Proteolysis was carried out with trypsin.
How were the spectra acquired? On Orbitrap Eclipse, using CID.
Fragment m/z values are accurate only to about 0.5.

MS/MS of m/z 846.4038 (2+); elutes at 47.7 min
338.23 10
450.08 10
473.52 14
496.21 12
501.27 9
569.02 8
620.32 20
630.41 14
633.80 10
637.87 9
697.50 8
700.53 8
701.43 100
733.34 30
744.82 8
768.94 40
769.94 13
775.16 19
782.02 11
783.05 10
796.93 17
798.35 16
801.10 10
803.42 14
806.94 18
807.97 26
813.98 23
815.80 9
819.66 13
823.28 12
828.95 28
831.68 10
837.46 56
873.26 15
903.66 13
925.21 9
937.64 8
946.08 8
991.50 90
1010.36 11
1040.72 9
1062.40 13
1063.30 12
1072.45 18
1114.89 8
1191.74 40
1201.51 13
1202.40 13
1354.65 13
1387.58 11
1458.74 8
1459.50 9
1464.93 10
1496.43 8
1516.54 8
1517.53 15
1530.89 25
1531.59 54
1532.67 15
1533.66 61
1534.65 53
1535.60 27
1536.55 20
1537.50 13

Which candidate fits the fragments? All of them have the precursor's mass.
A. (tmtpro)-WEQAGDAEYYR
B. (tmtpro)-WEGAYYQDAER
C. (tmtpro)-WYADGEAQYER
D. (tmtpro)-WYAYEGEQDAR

(A)
Looking at matched b and y ions, we get 14 for A, 5 for B, 2 for C and 3 for D.

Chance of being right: 0.99
Peak identities: 338.23 -> y(2), 501.27 -> y(3), 620.32 -> b(2), 630.41 -> y(4), 701.43 -> y(5), 798.35 -> y(6)-H2O, 819.66 -> b(4), 837.46 -> precursor-H2O^2, 873.26 -> y(7), 991.50 -> b(6), 1062.40 -> b(7), 1072.45 -> y(9), 1191.74 -> b(8), 1201.51 -> y(10), 1354.65 -> b(9), 1517.53 -> b(10)